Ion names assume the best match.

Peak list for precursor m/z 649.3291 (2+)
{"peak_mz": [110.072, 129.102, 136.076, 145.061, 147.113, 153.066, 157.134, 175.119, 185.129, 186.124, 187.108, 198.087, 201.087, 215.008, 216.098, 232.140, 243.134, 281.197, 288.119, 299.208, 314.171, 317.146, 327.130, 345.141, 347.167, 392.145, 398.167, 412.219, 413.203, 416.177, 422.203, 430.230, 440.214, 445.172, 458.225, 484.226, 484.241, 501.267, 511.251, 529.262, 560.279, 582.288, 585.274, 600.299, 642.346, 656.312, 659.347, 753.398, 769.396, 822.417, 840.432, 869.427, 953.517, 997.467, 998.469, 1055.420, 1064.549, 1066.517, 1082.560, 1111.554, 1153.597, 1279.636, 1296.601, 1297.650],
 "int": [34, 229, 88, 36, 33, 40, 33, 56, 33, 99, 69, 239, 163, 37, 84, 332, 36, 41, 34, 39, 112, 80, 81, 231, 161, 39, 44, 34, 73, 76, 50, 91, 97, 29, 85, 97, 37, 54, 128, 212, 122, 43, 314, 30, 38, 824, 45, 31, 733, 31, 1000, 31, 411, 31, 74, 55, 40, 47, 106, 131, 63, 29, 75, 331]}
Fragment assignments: 110.072 imm(H), 145.061 b2, 157.134 int(LA-CO), 175.119 y1, 185.129 int(LA), 198.087 b3-H2O, 201.087 int(AE), 216.098 b3, 232.140 y2, 243.134 int(EL), 288.119 int(SAE), 314.171 int(AEL), 317.146 a4, 327.130 b4-H2O, 345.141 b4, 347.167 y3, 430.230 a5, 440.214 b5-H2O, 458.225 b5, 484.226 y4, 501.267 a6, 511.251 b6-H2O, 529.262 b6, 585.274 y5, 642.346 b7, 656.312 y6, 769.396 y7, 822.417 y8-H2O, 840.432 y8, 953.517 y9, 1064.549 y10-H2O, 1066.517 b11, 1082.560 y10, 1153.597 y11, 1297.650 precursor
First choice: GSAELAIATHN(deam)GR
Chance of being right: 0.99
Molecular formula: C53H88N18O20 | Calculated monoisotopic mass: 1296.6422 Da | Error: +1.1 ppm | Backbone bonds with an ion: 11 of 12 | Measured neutral mass: 1296.644 Da | Residues the ladder does not order: G1-S2

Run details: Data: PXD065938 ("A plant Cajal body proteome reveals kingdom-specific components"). This sample is of Nicotiana benthamiana origin. Sample details: material: leaf; extract: streptavidin-enriched biotinylated proteins; treatment: biotin labelling; method: Q Exactive HF, top7; pooled peak list. Peptides were generated by digestion with trypsin. These are deconvoluted peaks, so an ion of higher charge, the precursor included, can appear at its 1+ m/z.